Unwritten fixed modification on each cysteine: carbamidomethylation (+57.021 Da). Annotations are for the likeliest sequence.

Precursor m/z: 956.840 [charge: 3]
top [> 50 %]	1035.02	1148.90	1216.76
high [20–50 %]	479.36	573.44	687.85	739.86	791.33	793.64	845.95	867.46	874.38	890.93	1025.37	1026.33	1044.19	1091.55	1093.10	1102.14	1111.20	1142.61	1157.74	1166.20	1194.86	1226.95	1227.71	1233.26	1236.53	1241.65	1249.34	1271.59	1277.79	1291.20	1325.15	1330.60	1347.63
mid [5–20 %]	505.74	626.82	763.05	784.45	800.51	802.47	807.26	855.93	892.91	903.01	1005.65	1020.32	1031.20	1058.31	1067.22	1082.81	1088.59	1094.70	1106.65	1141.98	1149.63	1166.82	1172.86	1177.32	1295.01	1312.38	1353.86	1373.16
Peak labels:
1148.90,b21++ or y10
1035.02,b19++ or y9
573.44,y5
1347.63,b25++
1291.20,b24++
1241.65,b23++
1277.79,y11
1091.55,b20++
739.86,b14++
800.51,y7
1082.81,b20-H2O++
763.05,y20+++
1166.82,b11
1177.32,b22++
Proposed peptide: LGDPAEYAHLVQAIIENSFLNGEVIR (99%)
Modified residues: none
Monoisotopic mass: 2867.4818 Da
Explained intensity: 28%
Cleavages seen: 11 of 25
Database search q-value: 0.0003
Source protein: 3-hydroxyacyl-CoA dehydrogenase type-2 (HSD17B10, O02691)
Location: 227-252
Order taken from the database: L1-E6, Y7-V11, Q12-I14, E16-F19

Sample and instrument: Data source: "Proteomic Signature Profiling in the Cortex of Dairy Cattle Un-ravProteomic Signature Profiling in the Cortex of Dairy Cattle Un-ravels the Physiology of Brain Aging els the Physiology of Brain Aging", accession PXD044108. Species sampled: Bos taurus. Conditions of this sample: material: brain cortex; health: healthy; treatment: adult (7-12 years). Peptides were produced with trypsin as the protease. The instrument in this experiment was LTQ Orbitrap; ions were fragmented by CID. Fragment m/z values are accurate only to about 0.5.